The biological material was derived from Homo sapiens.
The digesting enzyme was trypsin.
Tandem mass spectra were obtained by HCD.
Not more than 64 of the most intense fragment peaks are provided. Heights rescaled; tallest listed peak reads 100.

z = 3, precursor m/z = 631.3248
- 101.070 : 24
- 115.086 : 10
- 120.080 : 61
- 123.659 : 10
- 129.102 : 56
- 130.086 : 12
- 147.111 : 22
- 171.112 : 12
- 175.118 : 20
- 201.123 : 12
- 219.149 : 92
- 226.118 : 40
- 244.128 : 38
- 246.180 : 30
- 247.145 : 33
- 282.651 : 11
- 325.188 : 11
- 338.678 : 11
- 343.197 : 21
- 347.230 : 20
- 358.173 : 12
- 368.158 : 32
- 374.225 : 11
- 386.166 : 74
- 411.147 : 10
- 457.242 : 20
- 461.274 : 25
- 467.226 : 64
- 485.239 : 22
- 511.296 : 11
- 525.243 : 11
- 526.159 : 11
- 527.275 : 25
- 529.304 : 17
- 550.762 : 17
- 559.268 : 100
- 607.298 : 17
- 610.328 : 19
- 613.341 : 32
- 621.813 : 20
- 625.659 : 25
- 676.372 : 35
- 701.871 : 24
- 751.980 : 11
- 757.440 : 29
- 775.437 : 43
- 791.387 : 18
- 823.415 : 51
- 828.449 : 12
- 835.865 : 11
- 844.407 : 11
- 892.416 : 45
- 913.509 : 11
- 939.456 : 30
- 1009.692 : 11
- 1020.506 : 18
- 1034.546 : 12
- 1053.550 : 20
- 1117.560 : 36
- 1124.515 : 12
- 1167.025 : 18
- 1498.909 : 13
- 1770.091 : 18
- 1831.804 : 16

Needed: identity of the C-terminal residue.
K, lysine.

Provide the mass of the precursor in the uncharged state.
In daltons, 1890.953, from (m/z − 1.00728) × 3.

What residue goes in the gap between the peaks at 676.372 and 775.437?
Here the gap is 99.065, a match for valine (V) with its residue mass of 99.068.

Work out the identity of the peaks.
147.111,y_1+ +K
529.304,y_4+ +RPE
338.678,y_5++ +M[+15.9949]
791.387,y_6+ +D
892.416,y_7+ +T
559.268,y_9++ +PQ
823.415,y_14++
247.145,b_2+ +FV
676.372,b_6+
775.437,b_7+ +V
129.102,y_1-H2O+
130.086,y_1-NH3+
511.296,y_4-H2O+
550.762,y_9-NH3++
219.149,a_2+
625.659,precursor-NH3+++
325.188,int VPQ
343.197,int VDK
101.070,immonium Q
120.080,immonium F

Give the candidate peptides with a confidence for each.
FVDKVSVPQTDM[+15.9949]RPEK - 0.99

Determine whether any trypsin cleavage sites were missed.
missed=1; after K4.

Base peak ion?
The ion y_9++ gives the peak at m/z 559.268; it corresponds to the last 9 residues (PQTDMRPEK), charge 2+.

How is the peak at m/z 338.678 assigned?
What appears at m/z 338.678 is y_5++, namely the last 5 residues (MRPEK), charge 2+.